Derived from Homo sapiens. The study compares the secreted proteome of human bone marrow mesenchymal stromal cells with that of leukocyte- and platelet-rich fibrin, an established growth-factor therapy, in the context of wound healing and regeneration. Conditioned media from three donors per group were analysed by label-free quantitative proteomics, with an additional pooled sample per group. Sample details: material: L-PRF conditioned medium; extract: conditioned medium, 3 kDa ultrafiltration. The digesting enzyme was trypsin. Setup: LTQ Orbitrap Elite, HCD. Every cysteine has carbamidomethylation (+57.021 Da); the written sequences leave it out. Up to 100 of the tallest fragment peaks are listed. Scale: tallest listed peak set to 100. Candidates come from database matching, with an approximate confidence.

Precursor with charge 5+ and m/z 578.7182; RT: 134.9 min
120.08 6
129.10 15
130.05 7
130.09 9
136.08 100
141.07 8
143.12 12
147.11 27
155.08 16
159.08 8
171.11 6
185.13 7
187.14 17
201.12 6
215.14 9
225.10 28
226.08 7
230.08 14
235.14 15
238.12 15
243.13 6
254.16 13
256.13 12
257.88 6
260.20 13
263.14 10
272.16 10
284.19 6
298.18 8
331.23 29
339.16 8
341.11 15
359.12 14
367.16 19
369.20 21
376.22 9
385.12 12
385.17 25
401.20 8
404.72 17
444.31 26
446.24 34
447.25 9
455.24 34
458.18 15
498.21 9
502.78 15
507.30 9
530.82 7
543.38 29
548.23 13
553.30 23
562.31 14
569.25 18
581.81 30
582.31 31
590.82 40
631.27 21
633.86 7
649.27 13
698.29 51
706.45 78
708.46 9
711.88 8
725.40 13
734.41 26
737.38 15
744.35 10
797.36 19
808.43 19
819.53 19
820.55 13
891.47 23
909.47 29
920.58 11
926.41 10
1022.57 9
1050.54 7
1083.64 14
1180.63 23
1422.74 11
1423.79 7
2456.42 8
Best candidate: PRPGVTEATITGLEPGTEYTIYVIALK (0.99)
Modifications: none
Molecular formula: C132H213N31O41
Calculated monoisotopic mass: 2888.5535 Da
Precursor mass error: +0.4 ppm
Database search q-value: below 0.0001
Protein's organism: Homo sapiens
Order not shown by the fragments: P1-R2, P3-V5, T6-E7, L13-E14, P15-E18
Matched peaks: 147.11 y1 +K | 260.20 y2 +L | 331.23 y3 +A | 444.31 y4 +I | 543.38 y5 +V | 706.45 y6 +Y | 819.53 y7 +I | 920.58 y8 +T | 1083.64 y9 +Y | 734.41 y13^2+ | 254.16 b2 +PR | 507.30 b5 +PGV | 737.38 b7 +TE | 369.20 b7^2+ | 808.43 b8 +A | 404.72 b8^2+ | 909.47 b9 +T | 455.24 b9^2+ | 1022.57 b10 +I | 562.31 b11^2+ +T | 1180.63 b12 +G | 590.82 b12^2+ | 1422.74 b14 +LE | 711.88 b14^2+ | 129.10 y1-18 | 130.09 y1-17 | 725.40 y13-18^2+ | 891.47 b9-18 | 446.24 b9-18^2+ | 502.78 b10-18^2+ | 553.30 b11-18^2+ | 581.81 b12-18^2+ | 582.31 b12-17^2+ | 143.12 internal-GL-28 | 155.08 internal-PG | 159.08 internal-TG | 171.11 internal-GL | 185.13 internal-IA | 187.14 internal-TI-28 | 201.12 internal-VT | 215.14 internal-TI | 235.14 internal-YV-28 | 238.12 internal-PGT-18 | 256.13 internal-PGT | 263.14 internal-YV | 272.16 internal-ITG | 376.22 internal-IYV | 385.17 internal-EPGT | 401.20 internal-VTEA | 136.08 imm. Y